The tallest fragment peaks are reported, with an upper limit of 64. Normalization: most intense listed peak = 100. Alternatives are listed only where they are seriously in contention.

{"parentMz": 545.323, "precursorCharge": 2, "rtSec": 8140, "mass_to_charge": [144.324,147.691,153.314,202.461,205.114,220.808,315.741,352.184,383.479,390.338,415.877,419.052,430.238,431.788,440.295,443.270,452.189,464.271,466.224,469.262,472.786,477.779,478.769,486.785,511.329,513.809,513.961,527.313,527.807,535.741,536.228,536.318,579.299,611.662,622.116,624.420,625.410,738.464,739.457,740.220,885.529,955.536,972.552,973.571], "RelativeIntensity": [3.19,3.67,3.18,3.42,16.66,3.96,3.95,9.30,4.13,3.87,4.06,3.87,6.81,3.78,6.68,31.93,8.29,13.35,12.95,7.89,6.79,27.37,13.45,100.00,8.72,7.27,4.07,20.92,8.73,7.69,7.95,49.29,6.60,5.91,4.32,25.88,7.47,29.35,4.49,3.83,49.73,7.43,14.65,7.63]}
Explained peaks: 486.79 b9^2+ | 885.53 b8 | 536.32 prec-H2O^2+ | 443.27 b8^2+ | 738.46 b7 | 477.78 b9-H2O^2+ | 624.42 b6 | 972.55 b9 | 466.22 y4 | 352.18 y3 | 511.33 b5 | 955.54 b9-NH3 | 440.30 b4
Sequences that fit: {"RLGLALNFSV": "99%"}
Formula: C50H84N14O13 | Calculated monoisotopic mass: 1088.6342 Da | Share of listed intensity explained: 64% | Bonds covered: 6 of 9 | Observed mass: 1088.631 Da | Residues the ladder does not order: R1-L4

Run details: The sample is from Homo sapiens. The study profiles HLA class I and class II (HLA-DR) ligandomes of primary acute myeloid leukemia tumor samples and two AML cell lines to look for endogenous neoantigens from recurrent shared mutations such as NPM1. Thirteen patient PBMC samples were each measured three times with complementary acquisition methods on an Orbitrap Elite, and the cell lines were measured on a Fusion Lumos. Experimental condition: material: peripheral blood mononuclear cells; clinical group: acute myeloid leukemia; extract: HLA-bound peptides (immunoprecipitation). Protease digestion: not performed. Fragmentation | CID.